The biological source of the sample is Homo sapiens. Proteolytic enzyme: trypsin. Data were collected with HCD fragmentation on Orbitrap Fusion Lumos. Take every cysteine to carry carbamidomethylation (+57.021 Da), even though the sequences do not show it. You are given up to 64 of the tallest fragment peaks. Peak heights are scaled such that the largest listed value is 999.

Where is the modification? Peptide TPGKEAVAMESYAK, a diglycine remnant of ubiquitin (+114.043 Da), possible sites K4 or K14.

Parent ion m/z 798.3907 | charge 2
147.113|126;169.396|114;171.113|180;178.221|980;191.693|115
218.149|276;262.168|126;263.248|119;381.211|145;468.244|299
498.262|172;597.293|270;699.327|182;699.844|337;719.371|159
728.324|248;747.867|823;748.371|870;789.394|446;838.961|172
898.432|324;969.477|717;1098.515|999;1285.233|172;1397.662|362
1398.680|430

TPGK[GG]EAVAMESYAK, modified at K4. Judged by y8 at 898.432, y9 at 969.477 and y10 at 1098.515, the fit is to K4 and not to K14.

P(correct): 99%
Matched peaks: y10 = 1098.515, y13²⁺+i = 748.371, y13²⁺ = 747.867, y9 = 969.477, prec-H2O²⁺ = 789.394, y12 = 1397.662, y8 = 898.432, y4 = 468.244, y2 = 218.149, y5 = 597.293, y6 = 728.324, y12²⁺ = 699.327, a2 = 171.113, b4 = 498.262, y3 = 381.211, y1 = 147.113